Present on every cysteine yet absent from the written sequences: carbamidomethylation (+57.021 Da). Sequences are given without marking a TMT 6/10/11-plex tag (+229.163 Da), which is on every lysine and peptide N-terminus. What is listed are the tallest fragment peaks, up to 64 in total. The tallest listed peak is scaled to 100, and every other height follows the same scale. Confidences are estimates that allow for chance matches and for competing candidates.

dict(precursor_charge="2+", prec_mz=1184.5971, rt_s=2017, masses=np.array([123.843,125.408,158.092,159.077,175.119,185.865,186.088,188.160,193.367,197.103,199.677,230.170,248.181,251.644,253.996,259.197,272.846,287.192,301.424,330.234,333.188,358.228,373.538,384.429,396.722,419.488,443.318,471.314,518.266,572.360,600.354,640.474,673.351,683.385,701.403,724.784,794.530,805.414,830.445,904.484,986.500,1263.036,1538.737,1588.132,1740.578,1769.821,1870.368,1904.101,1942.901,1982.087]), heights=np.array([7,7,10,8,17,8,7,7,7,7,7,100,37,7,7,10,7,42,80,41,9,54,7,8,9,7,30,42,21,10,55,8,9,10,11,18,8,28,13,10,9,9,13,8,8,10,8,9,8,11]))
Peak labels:
y1 +R	175.119
y3 +AS	333.188
y5 +GQ	518.266
y8 +STV	805.414
y9 +V	904.484
y16	1538.737
b1 +G	287.192
b2 +A	358.228
b3 +L	471.314
b4 +E	600.354
b5 +T	701.403
b6 +E	830.445
y1-17	158.092
b8-18	986.500
a1	259.197
a2	330.234
a3	443.318
a4	572.360
internal-SA	159.077
internal-GQ	186.088
whole tag	230.170
Proposed sequence: GALETESSSSSAQVSTVGQASR - almost certain
Modifications: only the fixed ones
Formula: C92[13C]4H163N28[15N]O40
Monoisotopic mass: 2367.1717 Da
Precursor mass error: +3.4 ppm
Intensity explained: 61%
Cleavages seen: 11 of 21
Precursor neutral mass: 2367.180 Da

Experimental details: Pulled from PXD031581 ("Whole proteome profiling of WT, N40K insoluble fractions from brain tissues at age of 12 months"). The specimen is from Mus musculus. Hippocampus extracted with RIPA; insoluble pellet in 8 M urea/2% SDS, in-gel digestion, TMT labeling, basic pH RP-HPLC into 80 fractions, 2.5 h C18 nanoLC gradient, Q Exactive HF data-dependent MS/MS. The sample: run type: fraction series; material: hippocampus; time: 12 months of age; extract: RIPA-insoluble fraction (8 M urea, 2% SDS); tmt mix: wild type and N40K transgenic; fraction: 25. Digestion was done with trypsin. Spectra were recorded on Q Exactive HF using HCD fragmentation.